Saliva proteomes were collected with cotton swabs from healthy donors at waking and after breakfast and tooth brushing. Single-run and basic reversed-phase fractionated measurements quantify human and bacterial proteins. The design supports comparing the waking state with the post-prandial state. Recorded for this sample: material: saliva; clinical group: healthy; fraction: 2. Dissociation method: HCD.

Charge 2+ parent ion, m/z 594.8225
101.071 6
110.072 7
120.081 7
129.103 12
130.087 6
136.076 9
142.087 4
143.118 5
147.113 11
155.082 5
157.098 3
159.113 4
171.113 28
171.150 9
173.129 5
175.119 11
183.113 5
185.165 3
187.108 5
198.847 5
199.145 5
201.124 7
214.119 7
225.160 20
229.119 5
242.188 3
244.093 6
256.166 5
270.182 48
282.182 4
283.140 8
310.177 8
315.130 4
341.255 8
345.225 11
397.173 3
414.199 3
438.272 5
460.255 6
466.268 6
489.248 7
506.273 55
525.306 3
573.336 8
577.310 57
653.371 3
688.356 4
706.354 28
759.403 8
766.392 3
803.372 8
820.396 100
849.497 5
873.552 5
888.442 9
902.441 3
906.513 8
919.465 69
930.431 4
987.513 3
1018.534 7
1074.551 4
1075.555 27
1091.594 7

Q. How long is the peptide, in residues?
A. 11 residues long.

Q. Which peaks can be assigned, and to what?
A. 120.08 (imm(F)), 129.10 (int GV-CO), 143.12 (a2), 157.10 (int GV), 171.11 (b2), 171.15 (int VV-CO), 175.12 (y1), 199.15 (int VV), 214.12 (int VN), 242.19 (a3), 244.09 (int NE), 256.17 (int GVV), 270.18 (b3), 315.13 (int NEA), 414.20 (int VNEA), 466.27 (b5-NH3), 489.25 (y4-NH3), 506.27 (y4), 577.31 (y5), 706.35 (y6), 803.37 (y7-NH3), 820.40 (y7), 902.44 (y8-NH3), 919.47 (y8), 1018.53 (y9), 1075.56 (y10)

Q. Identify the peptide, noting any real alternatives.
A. IGVVNEAPFSR, high, 99%